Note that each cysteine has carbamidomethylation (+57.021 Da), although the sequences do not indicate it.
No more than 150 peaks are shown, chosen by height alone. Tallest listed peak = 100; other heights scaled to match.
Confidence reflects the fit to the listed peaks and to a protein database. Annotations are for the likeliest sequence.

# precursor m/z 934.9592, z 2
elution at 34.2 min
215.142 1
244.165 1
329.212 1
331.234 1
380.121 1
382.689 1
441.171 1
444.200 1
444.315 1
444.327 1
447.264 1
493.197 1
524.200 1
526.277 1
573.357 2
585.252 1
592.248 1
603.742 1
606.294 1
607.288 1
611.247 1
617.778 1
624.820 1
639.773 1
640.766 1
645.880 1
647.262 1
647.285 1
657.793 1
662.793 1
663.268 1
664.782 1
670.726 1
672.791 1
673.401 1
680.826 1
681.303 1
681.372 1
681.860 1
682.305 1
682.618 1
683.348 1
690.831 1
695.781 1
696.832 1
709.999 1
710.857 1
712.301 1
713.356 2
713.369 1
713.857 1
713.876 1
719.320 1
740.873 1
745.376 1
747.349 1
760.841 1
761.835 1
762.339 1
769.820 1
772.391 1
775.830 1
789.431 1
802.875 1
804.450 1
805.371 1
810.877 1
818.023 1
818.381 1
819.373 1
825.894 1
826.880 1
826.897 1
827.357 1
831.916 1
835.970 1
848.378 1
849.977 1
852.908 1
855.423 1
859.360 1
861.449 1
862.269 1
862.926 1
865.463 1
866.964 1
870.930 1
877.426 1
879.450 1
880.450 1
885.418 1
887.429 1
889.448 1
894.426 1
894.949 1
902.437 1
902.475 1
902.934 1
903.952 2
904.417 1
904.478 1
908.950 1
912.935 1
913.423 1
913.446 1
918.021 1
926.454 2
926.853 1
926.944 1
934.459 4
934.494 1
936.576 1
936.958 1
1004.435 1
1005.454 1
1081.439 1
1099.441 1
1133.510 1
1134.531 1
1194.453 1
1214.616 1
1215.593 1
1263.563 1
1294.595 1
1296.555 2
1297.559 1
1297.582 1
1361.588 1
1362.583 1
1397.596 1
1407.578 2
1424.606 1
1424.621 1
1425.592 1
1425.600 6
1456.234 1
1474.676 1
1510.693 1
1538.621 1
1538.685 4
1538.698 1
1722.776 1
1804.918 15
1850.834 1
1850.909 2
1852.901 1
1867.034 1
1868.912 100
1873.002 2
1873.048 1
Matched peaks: 331.234 y3, 444.315 y4, 573.357 y5, 865.463 y7, 713.356 y11(2+), 215.142 b2, 747.349 b6, 1004.435 b8, 1296.555 b10, 1425.592 b11, 1538.685 b12, 1722.776 b14, 819.373 y13-NH3(2+), 683.348 b6-CH4SO, 639.773 b10-H2O(2+), 1361.588 b11-CH4SO, 1407.578 b11-H2O, 1474.676 b12-CH4SO, 760.841 b12-H2O(2+), 852.908 b14-H2O(2+), 1397.596 a11, 1510.693 a12, 926.454 parent-NH3(2+), 1868.912 parent, 713.857 y11(2+) M+1, 1297.559 b10 M+1
Proposed peptide: TLNDM(ox)RQEYEQ(deam)LIAK
Assignment confidence: probable
Modified residues: oxidation on M5 and deamidation on Q11; Chemical formula: C79H129N21O29S; Monoisotopic mass: 1867.8986 Da; Mass error: +2.8 ppm; Bonds covered: 8 of 14; Neutral mass: 1867.904 Da; Order not shown by the fragments: T1-L2, N3-D4, M5-R6, Q7-E8, Y9-E10, I13-A14

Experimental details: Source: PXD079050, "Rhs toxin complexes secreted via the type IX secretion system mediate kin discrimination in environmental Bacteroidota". Sample origin: Chryseobacterium nematophagum. Experimental condition: material: culture supernatant (secreted proteins); genotype: wild type; time: overnight culture; extract: TCA precipitation. Cleavage enzyme: trypsin. Instrument of acquisition: timsTOF HT.